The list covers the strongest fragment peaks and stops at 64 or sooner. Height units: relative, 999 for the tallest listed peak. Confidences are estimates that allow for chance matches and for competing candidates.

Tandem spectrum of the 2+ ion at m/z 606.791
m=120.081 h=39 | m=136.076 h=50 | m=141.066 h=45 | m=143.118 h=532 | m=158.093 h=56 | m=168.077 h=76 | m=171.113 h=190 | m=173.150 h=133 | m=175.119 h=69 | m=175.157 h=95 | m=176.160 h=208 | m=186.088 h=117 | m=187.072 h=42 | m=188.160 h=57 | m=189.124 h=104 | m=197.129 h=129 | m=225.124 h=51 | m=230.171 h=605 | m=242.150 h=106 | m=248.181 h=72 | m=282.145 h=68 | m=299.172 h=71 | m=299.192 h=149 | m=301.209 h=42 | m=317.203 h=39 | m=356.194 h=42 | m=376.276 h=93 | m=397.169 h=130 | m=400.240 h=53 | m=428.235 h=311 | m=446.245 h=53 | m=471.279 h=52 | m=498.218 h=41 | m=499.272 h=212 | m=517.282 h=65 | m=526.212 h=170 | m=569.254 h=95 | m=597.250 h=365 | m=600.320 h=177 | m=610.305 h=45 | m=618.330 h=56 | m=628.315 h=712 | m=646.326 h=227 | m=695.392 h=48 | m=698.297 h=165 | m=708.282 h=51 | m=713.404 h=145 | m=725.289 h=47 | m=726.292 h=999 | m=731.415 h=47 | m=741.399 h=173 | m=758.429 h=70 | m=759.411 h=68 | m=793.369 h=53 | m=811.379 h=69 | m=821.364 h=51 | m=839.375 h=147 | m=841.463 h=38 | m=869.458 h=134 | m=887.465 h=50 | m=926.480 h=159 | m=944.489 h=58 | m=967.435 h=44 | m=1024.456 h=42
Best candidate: [+229.1629]-S[+79.9663]EAELQGLG
Certainty: almost certain, 99%
Formula: C45[13C]4H83N11[15N]O21P | Monoisotopic mass: 1211.5638 Da | Explained intensity: 62% | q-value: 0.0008 | Residues whose order the peaks leave open: L8-G9
Fragment annotation: 726.29: b4, 628.32: b4-H3PO4, 230.17: tag ion, 597.25: b3, 428.24: b2-H3PO4, 499.27: b3-H3PO4, 171.11: y2-H2O, 741.40: b5-H3PO4, 526.21: b2, 698.30: a4, 926.48: b7-H3PO4, 839.38: b5, 869.46: b6-H3PO4, 397.17: b1, 186.09: internal-QG, 242.15: internal-LQ, 189.12: y2, 569.25: a3, 299.17: internal-LQG, 811.38: a5, 158.09: internal-QG-CO, 708.28: b4-H2O, 821.36: b5-H2O, 967.44: b6, 356.19: y4-H2O, 1024.46: b7, 498.22: a2

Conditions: Taxon: Mus musculus. The study asks which phosphorylation sites in mouse cortical neurons depend on the kinase SLK. Cultured neurons were transduced with control or shRNA against Slk lentivirus (5 replicates each), TMT10plex-labelled, combined, phospho-enriched and fractionated, so each run holds all conditions mixed. Conditions of this sample: material: cultured cortical neurons; time: 14-15 days in vitro; medium: Basal Medium Eagle with B-27, FBS, glucose, L-glutamine; extract: phosphopeptide enrichment; mixed conditions: control vector (channels 126-128C) and Slk knockdown shRNA (channels 129N-131). Cleaved with trypsin. The peptide ions were fragmented by HCD; the mass spectrometer was Q Exactive.